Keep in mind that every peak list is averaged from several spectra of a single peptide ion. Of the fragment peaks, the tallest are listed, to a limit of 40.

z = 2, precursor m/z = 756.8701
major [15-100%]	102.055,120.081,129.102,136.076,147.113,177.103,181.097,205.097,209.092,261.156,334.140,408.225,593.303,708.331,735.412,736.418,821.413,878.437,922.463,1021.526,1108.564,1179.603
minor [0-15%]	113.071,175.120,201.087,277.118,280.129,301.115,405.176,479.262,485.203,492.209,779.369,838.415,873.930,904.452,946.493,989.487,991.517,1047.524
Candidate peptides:
  GFEASVTLDNAFNK | confident, 99%
PTMs: none; Elemental formula: C67H101N17O23; Calculated mass: 1511.7256 Da; Bonds covered: 12 of 13
Ion assignments: 147.11 = y1 | 261.16 = y2 | 408.23 = y3 | 479.26 = y4 | 593.30 = y5 | 708.33 = y6 | 821.41 = y7 | 922.46 = y8 | 1021.53 = y9 | 1108.56 = y10 | 1179.60 = y11 | 205.10 = b2 | 334.14 = b3 | 405.18 = b4 | 492.21 = b5 | 129.10 = y1-18 | 904.45 = y8-18 | 177.10 = a2 | 201.09 = EA internal | 277.12 = FE internal | 301.12 = DNA internal | 102.06 = E immonium | 120.08 = F immonium

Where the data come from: Organism of origin: Escherichia coli. Fragmentation was carried out by HCD.